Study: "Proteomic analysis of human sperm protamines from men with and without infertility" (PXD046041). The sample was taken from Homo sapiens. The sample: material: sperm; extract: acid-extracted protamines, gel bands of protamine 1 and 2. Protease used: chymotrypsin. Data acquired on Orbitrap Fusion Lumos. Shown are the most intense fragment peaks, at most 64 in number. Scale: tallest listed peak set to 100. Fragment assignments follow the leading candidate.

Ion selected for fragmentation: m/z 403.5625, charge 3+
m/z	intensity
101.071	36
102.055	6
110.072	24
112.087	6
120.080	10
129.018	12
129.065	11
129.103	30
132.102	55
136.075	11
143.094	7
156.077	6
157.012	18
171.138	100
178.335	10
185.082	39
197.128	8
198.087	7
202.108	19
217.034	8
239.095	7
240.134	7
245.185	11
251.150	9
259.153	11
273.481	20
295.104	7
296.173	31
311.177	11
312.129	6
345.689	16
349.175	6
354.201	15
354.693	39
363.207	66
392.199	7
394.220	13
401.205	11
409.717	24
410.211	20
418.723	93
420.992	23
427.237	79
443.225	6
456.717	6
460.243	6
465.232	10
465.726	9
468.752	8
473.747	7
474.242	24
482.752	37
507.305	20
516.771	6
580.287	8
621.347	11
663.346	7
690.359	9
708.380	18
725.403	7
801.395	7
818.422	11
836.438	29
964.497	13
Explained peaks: 101.071 immonium Q | 110.072 immonium H | 120.080 b2-H2O(2+) | 132.102 y1 | 240.134 b2-NH3 | 245.185 y2 | 251.150 HL internal | 311.177 b6(2+) | 345.689 b7-H2O(2+) | 354.693 b7(2+) | 394.220 b3 | 409.717 b8-H2O(2+) | 410.211 b8-NH3(2+) | 418.723 b8(2+) | 473.747 b9-H2O(2+) | 474.242 b9-NH3(2+) | 482.752 b9(2+) | 507.305 b4 | 621.347 b6 | 708.380 b7 | 818.422 b8-H2O | 836.438 b8 | 964.497 b9
First choice: KQHLGGSQQLL [secure]
Mods: none | Elemental formula: C52H89N17O16 | Calculated monoisotopic mass: 1207.6673 Da | Intensity explained: 44% | Organism: Homo sapiens | Cleavage: one end was not made by the enzyme